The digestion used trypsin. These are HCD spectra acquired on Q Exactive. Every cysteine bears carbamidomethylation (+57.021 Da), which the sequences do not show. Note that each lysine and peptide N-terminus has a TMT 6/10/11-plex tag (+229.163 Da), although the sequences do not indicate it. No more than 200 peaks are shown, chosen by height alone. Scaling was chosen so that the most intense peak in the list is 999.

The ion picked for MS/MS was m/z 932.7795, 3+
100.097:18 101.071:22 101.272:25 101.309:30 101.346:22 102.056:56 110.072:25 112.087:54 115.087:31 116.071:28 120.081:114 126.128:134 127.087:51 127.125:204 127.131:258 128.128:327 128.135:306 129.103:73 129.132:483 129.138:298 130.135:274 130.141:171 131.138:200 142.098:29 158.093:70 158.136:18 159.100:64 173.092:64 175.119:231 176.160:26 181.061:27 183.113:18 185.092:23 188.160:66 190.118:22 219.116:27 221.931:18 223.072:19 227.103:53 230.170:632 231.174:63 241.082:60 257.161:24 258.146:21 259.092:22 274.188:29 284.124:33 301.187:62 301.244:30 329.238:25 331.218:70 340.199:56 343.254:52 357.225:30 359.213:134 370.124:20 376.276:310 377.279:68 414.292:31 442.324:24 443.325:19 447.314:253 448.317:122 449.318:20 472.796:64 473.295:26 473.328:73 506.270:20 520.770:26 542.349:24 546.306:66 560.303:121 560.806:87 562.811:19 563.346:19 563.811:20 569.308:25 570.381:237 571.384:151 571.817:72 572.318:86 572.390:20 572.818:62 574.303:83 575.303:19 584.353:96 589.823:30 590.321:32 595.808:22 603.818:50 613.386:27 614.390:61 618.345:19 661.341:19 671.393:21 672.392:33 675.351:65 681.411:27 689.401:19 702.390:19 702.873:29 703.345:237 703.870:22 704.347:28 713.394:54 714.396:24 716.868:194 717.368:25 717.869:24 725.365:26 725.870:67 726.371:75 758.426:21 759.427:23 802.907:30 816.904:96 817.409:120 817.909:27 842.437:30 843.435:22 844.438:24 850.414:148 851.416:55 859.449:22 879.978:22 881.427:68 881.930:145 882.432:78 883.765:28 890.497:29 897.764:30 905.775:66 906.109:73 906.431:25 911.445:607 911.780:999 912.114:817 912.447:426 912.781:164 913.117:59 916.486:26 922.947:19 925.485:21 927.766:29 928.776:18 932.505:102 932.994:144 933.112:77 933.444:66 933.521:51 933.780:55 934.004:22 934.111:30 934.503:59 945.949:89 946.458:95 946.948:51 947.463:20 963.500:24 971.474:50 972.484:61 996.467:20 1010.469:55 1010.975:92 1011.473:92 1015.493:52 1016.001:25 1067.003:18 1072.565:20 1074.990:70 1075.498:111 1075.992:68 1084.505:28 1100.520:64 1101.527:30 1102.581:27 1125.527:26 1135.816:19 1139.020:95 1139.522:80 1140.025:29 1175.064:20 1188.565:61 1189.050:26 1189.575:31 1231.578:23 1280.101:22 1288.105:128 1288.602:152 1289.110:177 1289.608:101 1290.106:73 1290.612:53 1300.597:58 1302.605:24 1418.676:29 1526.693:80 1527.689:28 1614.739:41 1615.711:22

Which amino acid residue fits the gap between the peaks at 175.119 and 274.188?
The observed gap, 99.069, agrees with the residue mass of valine (V), 99.068.

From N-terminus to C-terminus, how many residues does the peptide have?
The peptide has 21 residues.

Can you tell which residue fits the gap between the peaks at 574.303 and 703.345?
The gap comes to 129.042. The residue that fits is glutamate (E), residue mass 129.043.

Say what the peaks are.
175.119  y(1) +R
274.188  y(2) +V
906.431  y(7)
359.213  b(1) +E
574.303  b(3) +SQ
703.345  b(4) +E
850.414  b(5) +F
963.500  b(6) +L
560.303  b(7)(2+) +R
603.818  b(8)(2+) +S
716.868  b(10)(2+) +PE
816.904  b(12)(2+) +AE
881.427  b(13)(2+) +E
945.949  b(14)(2+) +E
1010.469  b(15)(2+) +E
1074.990  b(16)(2+) +E
1139.020  b(17)(2+) +Q
1188.565  b(18)(2+) +V
158.093  y(1)-NH3
257.161  y(2)-NH3
357.225  y(3)-CH4SO
584.353  y(5)-CH4SO
713.394  y(6)-CH4SO
842.437  y(7)-CH4SO
971.474  y(8)-CH4SO
1100.520  y(9)-CH4SO
1300.597  y(11)-CH4SO
1526.693  y(13)-CH4SO
1102.581  b(7)-NH3
1302.605  b(20)-H2O(2+)
331.218  a(1)
546.306  a(3)
675.351  a(4)
911.445  precursor-CH4SO(3+)
101.071  immonium Q
102.056  immonium E
112.087  immonium R-NH3
120.081  immonium F
230.170  tag ion
126.128  tag reporter
127.125  tag reporter
127.131  tag reporter
128.128  tag reporter
128.135  tag reporter
129.132  tag reporter
129.138  tag reporter
130.135  tag reporter
130.141  tag reporter
131.138  tag reporter
231.174  tag ion isotope
560.806  b(7)(2+) isotope
575.303  b(3) isotope
704.347  b(4) isotope
714.396  y(6)-CH4SO isotope
717.368  b(10)(2+) isotope
717.869  b(10)(2+) 2nd isotope
817.409  b(12)(2+) isotope
817.909  b(12)(2+) 2nd isotope
843.435  y(7)-CH4SO isotope
851.416  b(5) isotope
911.780  precursor-CH4SO(3+) isotope
912.114  precursor-CH4SO(3+) 2nd isotope
912.447  precursor-CH4SO(3+) 3rd isotope
946.458  b(14)(2+) isotope
972.484  y(8)-CH4SO isotope
1010.975  b(15)(2+) isotope
1011.473  b(15)(2+) 2nd isotope
1075.498  b(16)(2+) isotope
1075.992  b(16)(2+) 2nd isotope
1101.527  y(9)-CH4SO isotope
1139.522  b(17)(2+) isotope
1140.025  b(17)(2+) 2nd isotope
1527.689  y(13)-CH4SO isotope

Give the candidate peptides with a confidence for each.
ESQEFLRSPEAEEEEEQVM(ox)VR - 0.99

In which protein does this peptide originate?
Nestin (Nes, Q6P5H2), residues 956 to 976.

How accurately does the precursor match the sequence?
A theoretical m/z of 932.7780 puts the error at +1.6 ppm.

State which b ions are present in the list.
b1, b3, b4, b5, b6, b7, b8, b10, b12, b13, b14, b15, b16, b17 and b18.

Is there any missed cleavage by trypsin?
missed=1; after R7.